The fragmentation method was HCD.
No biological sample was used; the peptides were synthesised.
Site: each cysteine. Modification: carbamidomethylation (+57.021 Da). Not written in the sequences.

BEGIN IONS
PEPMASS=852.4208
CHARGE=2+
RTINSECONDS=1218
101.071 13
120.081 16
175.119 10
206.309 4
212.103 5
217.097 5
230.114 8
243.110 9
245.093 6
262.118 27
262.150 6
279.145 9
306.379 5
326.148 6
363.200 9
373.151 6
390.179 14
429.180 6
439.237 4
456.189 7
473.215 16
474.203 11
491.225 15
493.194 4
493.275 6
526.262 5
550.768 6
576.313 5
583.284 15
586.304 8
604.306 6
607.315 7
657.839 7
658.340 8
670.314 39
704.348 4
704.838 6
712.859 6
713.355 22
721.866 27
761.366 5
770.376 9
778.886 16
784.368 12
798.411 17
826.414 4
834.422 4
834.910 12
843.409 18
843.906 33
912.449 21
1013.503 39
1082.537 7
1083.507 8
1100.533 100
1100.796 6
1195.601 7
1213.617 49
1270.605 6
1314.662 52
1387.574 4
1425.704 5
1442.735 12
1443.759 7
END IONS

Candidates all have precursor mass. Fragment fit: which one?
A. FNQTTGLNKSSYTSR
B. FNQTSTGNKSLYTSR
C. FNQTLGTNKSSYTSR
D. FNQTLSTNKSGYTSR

D: FNQTLSTNKSGYTSR. b and y ions matched in the spectrum: 14 for A, 14 for B, 17 for C and 22 for D.

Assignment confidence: confident
Fragment ions:
101.07 Imm-Q
120.08 Imm-F
175.12 y1
212.10 int. QT-H2O
230.11 int. QT
243.11 int. NQ
245.09 b2-NH3
262.12 b2
262.15 y2
363.20 y3
373.15 b3-NH3
390.18 b3
473.22 b4-H2O
474.20 b4-NH3
491.23 b4
526.26 y4
550.77 y10 2+
576.31 a5
583.28 y5
586.30 b5-H2O
604.31 b5
607.32 y11 2+
657.84 y12 2+
658.34 y12 2+ isotope
670.31 y6
712.86 y13-H2O 2+
713.36 y13-NH3 2+
721.87 y13 2+
770.38 y14-NH3 2+
778.89 y14 2+
798.41 y7
843.41 parent-H2O 2+
843.91 parent-NH3 2+
912.45 y8
1013.50 y9
1083.51 y10-NH3
1100.53 y10
1195.60 y11-H2O
1213.62 y11
1314.66 y12
1425.70 y13-NH3
1442.74 y13